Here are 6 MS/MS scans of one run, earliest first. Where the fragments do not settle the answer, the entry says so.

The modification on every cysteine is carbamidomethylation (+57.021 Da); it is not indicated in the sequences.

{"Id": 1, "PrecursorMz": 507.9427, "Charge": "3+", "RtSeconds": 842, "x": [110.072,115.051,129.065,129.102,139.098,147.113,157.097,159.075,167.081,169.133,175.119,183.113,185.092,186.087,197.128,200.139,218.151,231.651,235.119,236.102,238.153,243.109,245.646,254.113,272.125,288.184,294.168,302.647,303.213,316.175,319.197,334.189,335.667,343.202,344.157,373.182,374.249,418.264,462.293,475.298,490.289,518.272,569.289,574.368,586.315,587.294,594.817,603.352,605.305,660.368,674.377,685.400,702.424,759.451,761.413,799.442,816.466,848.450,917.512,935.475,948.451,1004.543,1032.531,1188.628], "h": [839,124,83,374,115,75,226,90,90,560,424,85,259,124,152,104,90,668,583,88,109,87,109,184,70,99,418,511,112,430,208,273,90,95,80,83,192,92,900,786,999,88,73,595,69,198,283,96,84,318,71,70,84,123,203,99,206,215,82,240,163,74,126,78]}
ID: no reliable match

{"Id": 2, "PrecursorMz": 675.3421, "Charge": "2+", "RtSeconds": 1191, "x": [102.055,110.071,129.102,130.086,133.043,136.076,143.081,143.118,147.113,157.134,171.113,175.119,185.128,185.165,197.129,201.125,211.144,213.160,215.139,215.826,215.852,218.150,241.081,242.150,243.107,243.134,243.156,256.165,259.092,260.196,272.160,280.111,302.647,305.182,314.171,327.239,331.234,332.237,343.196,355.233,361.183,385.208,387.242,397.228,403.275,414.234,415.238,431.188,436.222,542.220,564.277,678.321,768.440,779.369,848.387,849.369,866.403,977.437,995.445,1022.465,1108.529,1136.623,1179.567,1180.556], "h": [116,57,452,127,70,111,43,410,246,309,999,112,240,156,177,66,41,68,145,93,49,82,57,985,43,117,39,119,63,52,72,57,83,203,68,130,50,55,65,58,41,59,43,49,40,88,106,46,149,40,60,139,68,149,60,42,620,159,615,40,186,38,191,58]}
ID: VAALESTNQMSAK (near certain, 99%)
Source protein: Rho GTPase activating protein 12 (EmuJ_000976700, A0A068YBA2)
Taxon: Echinococcus multilocularis
Order not shown by the fragments: V1-A2
What each peak is:
ion	m/z
immonium E	102.055
y1-H2O	129.102
y1-NH3	130.086
int AA	143.081
a2	143.118
y1	147.113
int AL-CO	157.134
b2	171.113
int AL	185.128
y2-NH3	201.125
int LE-CO	215.139
y2	218.150
b3	242.150
int NQ	243.107
int LE	243.134
int AAL	256.165
y3	305.182
int ALE	314.171
a4	327.239
b4	355.233
int AALE	385.208
int STNQ	431.188
y4	436.222
y5	564.277
y6	678.321
y7	779.369
y8-H2O	848.387
y8-NH3	849.369
y8	866.403
y9-H2O	977.437
y9	995.445
y10	1108.529
y11	1179.567

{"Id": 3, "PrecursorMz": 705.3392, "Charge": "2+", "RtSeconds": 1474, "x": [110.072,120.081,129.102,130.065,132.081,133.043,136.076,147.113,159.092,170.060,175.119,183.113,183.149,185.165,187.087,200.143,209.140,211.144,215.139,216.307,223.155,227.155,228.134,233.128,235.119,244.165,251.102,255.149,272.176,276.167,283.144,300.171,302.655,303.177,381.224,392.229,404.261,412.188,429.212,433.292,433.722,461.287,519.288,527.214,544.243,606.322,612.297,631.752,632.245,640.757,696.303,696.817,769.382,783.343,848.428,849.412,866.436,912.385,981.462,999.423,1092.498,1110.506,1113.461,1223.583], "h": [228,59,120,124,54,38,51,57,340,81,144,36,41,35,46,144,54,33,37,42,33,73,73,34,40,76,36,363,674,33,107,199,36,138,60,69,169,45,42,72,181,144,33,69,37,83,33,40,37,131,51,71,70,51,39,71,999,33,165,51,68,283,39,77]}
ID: WLEDPYSDKTR (near certain, 99%)
Source protein: Prolyl endopeptidase (A0A068YA74)
Taxon: Echinococcus multilocularis
Order not shown by the fragments: none
What each peak is:
ion	m/z
immonium Y	136.076
immonium W	159.092
y1	175.119
int YS	251.102
a2	272.176
y2	276.167
b2	300.171
y3	404.261
b3	429.212
y7^2	433.722
y4	519.288
b4	544.243
y5	606.322
y10^2	612.297
y6	769.382
y7-H2O	848.428
y7-NH3	849.412
y7	866.436
y8	981.462
y9-H2O	1092.498
y9	1110.506
y10	1223.583

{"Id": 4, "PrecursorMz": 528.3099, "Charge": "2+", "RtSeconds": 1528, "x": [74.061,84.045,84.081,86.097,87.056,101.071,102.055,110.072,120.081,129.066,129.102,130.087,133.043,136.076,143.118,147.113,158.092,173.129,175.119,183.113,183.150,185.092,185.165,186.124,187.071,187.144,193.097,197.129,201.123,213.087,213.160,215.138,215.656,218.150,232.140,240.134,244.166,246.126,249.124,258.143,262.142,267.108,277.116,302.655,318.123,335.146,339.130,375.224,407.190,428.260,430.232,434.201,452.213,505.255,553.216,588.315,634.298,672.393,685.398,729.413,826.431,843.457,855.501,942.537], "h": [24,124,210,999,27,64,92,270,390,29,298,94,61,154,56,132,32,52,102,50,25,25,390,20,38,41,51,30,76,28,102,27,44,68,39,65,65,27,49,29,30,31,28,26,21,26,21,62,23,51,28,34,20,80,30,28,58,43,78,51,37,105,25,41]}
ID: IVNGPSILDK (near certain, 99%)
Source protein: Vesicle-fusing ATPase (EmuJ_000338600, A0A068XVN1)
Taxon: Echinococcus multilocularis
Order not shown by the fragments: I1-V2, P5-I7
What each peak is:
ion	m/z
immonium K-NH3	84.081
immonium L/I	86.097
immonium N	87.056
y1-H2O	129.102
y1-NH3	130.087
y1	147.113
a2	185.165
b2	213.160
y2	262.142
y3	375.224
y6	672.393
y7	729.413
y8-NH3	826.431
y8	843.457
Apparently also in the isolation window: ISGIGTVPVGR (2+), giving y1 175.119, b2 201.123, y2 232.140, b3 258.143, y4 428.260, y7 685.398, y9 855.501, y10 942.537

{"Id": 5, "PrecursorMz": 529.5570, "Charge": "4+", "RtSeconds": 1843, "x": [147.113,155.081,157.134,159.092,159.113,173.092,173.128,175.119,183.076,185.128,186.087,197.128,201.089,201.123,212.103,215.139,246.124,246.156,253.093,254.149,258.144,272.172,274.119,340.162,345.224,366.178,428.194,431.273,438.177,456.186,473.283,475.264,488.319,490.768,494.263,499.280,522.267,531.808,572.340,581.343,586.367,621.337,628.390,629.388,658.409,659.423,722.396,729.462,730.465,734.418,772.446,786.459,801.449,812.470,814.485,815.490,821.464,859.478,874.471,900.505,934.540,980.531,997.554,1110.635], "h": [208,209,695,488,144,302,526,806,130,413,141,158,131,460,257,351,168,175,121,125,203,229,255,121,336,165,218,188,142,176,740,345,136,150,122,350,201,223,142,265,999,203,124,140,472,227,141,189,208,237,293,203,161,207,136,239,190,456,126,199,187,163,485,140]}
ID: LASLGVDHLVLPNQQVQKR (very likely, 90%)
Source protein: Adducin related protein (EmuJ_000830600, A0A068YEQ8)
Taxon: Echinococcus multilocularis
Order not shown by the fragments: L1-A2, S3-V10, Q14-V16, Q17-K18
What each peak is:
ion	m/z
a2	157.134
y1	175.119
b2	185.128
b3-H2O	254.149
int SLG	258.144
int PNQ	340.162
int DHL	366.178
y3	431.273
y8-NH3^2	490.768
y8^2	499.280
y6	786.459
y7	900.505
y8-NH3	980.531
y8	997.554
y9	1110.635

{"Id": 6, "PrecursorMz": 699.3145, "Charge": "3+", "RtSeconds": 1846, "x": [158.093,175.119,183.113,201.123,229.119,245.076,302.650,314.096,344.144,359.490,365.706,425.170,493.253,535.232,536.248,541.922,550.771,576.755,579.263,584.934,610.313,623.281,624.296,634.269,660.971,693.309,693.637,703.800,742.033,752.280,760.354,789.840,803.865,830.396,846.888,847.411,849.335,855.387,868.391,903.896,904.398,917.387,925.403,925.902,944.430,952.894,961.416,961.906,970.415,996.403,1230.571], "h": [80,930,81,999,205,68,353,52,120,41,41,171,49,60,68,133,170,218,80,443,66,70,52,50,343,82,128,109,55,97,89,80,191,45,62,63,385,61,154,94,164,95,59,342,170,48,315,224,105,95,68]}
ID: DLDESLRDRFPGCMNDR (near certain, 99%)
Order not shown by the fragments: E4-R7, G12-C13
What each peak is:
ion	m/z
y1-NH3	158.093
y1	175.119
a2	201.123
b2	229.119
int DE	245.076
b3	344.144
y7^2	425.170
y4	535.232
b9^2	550.771
y9^2	576.755
y14^3	584.934
y15^3	623.281
b10^2	624.296
y10^2	634.269
y16^3	660.971
p-H2O^3	693.309
p-NH3^3	693.637
y11-NH3^2	703.800
y6	752.280
y12-NH3^2	760.354
y13-NH3^2	803.865
b14^2	846.888
y7	849.335
y14-NH3^2	868.391
b15^2	903.896
b15^2 13C	904.398
y15-H2O^2	925.403
y15-NH3^2	925.902
b8	944.430
b16-NH3^2	952.894
b16^2	961.416
y8	996.403
b10-NH3	1230.571

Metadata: The sample analysed here came from Echinococcus multilocularis. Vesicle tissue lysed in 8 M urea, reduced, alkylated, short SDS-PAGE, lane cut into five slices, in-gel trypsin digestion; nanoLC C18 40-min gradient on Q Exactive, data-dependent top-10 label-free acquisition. The sample: material: metacestode vesicle tissue; method: nanoLC C18, Q Exactive, data-dependent label-free. The protein sample was treated with trypsin for digestion. Frag. method: HCD.